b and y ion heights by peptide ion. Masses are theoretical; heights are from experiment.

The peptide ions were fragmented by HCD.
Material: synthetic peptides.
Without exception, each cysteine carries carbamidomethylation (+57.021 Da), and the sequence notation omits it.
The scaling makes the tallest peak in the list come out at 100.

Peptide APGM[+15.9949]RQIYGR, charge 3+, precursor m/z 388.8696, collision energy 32
169.097 8 b(2)
175.119 15 y(1)
198.106 2 y(3)(2+)
226.119 1 b(3)
232.140 15 y(2)
254.648 1 y(4)(2+)
395.204 46 y(3)
396.727 16 y(6)(2+)
470.245 11 y(7)(2+)
498.756 100 y(8)(2+)
508.288 14 y(4)
547.282 22 y(9)(2+)
636.346 11 y(5)
657.314 1 b(6)

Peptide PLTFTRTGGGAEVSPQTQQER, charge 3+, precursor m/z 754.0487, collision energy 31
175.119 36 y(1)
211.144 31 b(2)
312.192 9 b(3)
432.220 5 y(3)
443.723 51 y(7)(2+)
487.239 7 y(8)(2+)
530.283 6 b(11)(2+)
560.279 13 y(4)
594.804 21 b(12)(2+)
661.326 35 y(5)
736.381 11 b(15)(2+)
789.385 15 y(6)
886.438 100 y(7)
901.443 5 y(17)(2+)
973.470 55 y(8)
974.977 14 y(18)(2+)
1025.501 66 y(19)(2+)
1059.558 12 b(11)
1072.538 14 y(9)
1082.043 25 y(20)(2+)
1188.601 36 b(12)
1287.669 10 b(13)
1374.701 5 b(14)

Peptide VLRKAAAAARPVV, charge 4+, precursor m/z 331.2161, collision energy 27
118.086 61 y(1)
213.160 7 b(2)
217.155 3 y(2)
249.182 3 b(4)(2+)
284.700 25 b(5)(2+)
314.207 5 y(3)
320.219 27 b(6)(2+)
336.886 100 b(10)(3+)
355.737 25 b(7)(2+)
369.237 92 b(11)(3+)
391.256 13 b(8)(2+)
402.259 32 b(12)(3+)
426.774 3 b(9)(2+)
470.309 5 y(4)
504.825 56 b(10)(2+)
541.346 10 y(5)
553.351 16 b(11)(2+)
568.393 16 b(5)
639.430 11 b(6)
710.467 6 b(7)

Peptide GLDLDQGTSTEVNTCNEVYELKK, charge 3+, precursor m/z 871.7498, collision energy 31
147.113 8 y(1)
171.113 38 b(2)
275.208 16 y(2)
286.140 100 b(3)
388.292 14 y(3)
399.224 7 b(4)
514.251 11 b(5)
517.334 13 y(4)
591.795 4 y(9)(2+)
642.309 12 b(6)
642.319 12 y(10)(2+)
680.398 29 y(5)
699.331 8 b(7)
699.340 8 y(11)(2+)
748.874 6 y(12)(2+)
779.466 12 y(6)
813.396 3 y(13)(2+)
863.919 7 y(14)(2+)
907.435 9 y(15)(2+)
957.959 8 y(16)(2+)
986.470 24 y(17)(2+)
1022.552 11 y(8)
1050.499 9 y(18)(2+)
1108.013 16 y(19)(2+)
1164.555 6 y(20)(2+)
1182.582 12 y(9)
1222.068 5 y(21)(2+)
1283.630 15 y(10)
1397.673 34 y(11)
1496.741 13 y(12)
1625.784 4 y(13)

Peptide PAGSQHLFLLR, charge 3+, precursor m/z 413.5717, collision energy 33
169.097 22 b(2)
175.119 39 y(1)
226.119 11 b(3)
288.203 12 y(2)
289.638 18 b(6)(2+)
313.151 8 b(4)
346.180 6 b(7)(2+)
399.753 24 y(6)(2+)
401.287 21 y(3)
441.209 12 b(5)
507.298 6 y(8)(2+)
535.809 29 y(9)(2+)
548.355 100 y(4)
571.327 32 y(10)(2+)
578.268 19 b(6)
661.440 77 y(5)
798.498 40 y(6)

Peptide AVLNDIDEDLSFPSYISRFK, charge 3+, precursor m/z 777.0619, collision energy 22
147.113 4 y(1)
171.113 67 b(2)
284.197 32 b(3)
398.240 10 b(4)
499.277 13 y(8)(2+)
513.267 14 b(5)
537.314 2 y(4)
572.811 6 y(9)(2+)
616.327 3 y(10)(2+)
626.351 8 b(6)
672.869 3 y(11)(2+)
730.383 8 y(12)(2+)
741.378 5 b(7)
794.904 14 y(13)(2+)
852.417 61 y(14)(2+)
870.420 2 b(8)
908.959 33 y(15)(2+)
966.473 43 y(16)(2+)
997.547 11 y(8)
1023.494 98 y(17)(2+)
1080.036 100 y(18)(2+)
1231.647 3 y(10)

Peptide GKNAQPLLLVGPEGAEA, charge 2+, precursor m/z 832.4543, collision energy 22
186.124 2 b(2)
219.098 6 y(2)
290.135 2 y(3)
347.156 5 y(4)
371.204 2 b(4)
499.262 53 b(5)
573.251 16 y(6)
596.315 2 b(6)
630.273 100 y(7)
659.380 2 b(13)(2+)
687.891 6 b(14)(2+)
709.399 15 b(7)
723.409 37 b(15)(2+)
729.341 31 y(8)
787.930 66 b(16)(2+)
822.483 53 b(8)
842.425 51 y(9)
935.567 28 b(9)
955.509 11 y(10)
1034.636 93 b(10)
1091.657 15 b(11)
1165.646 49 y(12)
1293.705 1 y(13)
1317.753 8 b(13)
1445.811 6 b(15)

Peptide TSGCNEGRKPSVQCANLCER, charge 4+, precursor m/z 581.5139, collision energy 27
189.087 23 b(2)
289.142 4 y(4)(2+)
304.162 3 y(2)
464.192 23 y(3)
521.233 6 b(14)(3+)
577.276 48 y(4)
582.926 5 b(16)(3+)
620.621 4 b(17)(3+)
639.972 3 y(16)(3+)
691.319 30 y(5)
693.316 11 y(17)(3+)
701.331 5 b(13)(2+)
712.323 100 y(18)(3+)
741.333 73 y(19)(3+)
762.356 12 y(6)
781.346 5 b(14)(2+)
816.865 6 b(15)(2+)
873.886 14 b(16)(2+)
922.387 7 y(7)
959.455 3 y(16)(2+)